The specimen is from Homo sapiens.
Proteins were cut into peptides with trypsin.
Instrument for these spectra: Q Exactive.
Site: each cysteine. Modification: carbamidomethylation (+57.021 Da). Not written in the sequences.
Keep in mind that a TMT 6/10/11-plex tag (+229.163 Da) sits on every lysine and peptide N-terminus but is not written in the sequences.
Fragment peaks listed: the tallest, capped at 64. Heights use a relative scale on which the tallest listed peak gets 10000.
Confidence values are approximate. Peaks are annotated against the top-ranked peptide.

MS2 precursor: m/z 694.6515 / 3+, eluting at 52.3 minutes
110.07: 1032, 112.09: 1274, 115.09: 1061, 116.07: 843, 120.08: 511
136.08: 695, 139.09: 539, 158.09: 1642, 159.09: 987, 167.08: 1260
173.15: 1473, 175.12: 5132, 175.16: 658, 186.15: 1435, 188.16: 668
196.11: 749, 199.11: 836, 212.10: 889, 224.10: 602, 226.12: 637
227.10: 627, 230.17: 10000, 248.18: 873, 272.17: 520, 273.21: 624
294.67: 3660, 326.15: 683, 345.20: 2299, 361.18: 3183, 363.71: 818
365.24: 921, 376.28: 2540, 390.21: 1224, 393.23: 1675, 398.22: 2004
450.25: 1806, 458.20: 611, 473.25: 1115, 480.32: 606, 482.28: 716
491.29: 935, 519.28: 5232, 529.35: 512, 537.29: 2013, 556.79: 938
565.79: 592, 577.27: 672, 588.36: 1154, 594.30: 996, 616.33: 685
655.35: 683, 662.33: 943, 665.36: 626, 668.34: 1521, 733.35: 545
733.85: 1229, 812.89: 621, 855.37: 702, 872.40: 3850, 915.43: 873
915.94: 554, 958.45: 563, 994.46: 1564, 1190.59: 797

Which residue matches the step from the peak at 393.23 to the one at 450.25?
Measured gap 57.02 versus residue mass 57.02: a match to glycine (G).

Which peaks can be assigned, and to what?
y1 +R: 175.12
y3 +GE: 361.18
y7: 872.40
y12++: 733.35
b1 +Y: 393.23
b2 +G: 450.25
y1-NH3: 158.09
y4-NH3: 458.20
y7-NH3: 855.37
b3-H3PO4: 519.28
b4-H3PO4: 616.33
b8-H3PO4++: 556.79
a1: 365.24
internal PPQRD: 594.30
imm(R-NH3): 112.09
imm(Y): 136.08
imm(W): 159.09
intact tag: 230.17

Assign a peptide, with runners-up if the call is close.
YGS[Phospho]PPQRDPNWNGER (confidence 0.99)

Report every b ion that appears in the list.
b1 and b2.

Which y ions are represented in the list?
y1, y3, y7 and y12.

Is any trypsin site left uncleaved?
Missed cleavage count: 1; located after R7.

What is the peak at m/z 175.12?
The ion y1 accounts for m/z 175.12: the last residue (R), charge 1+.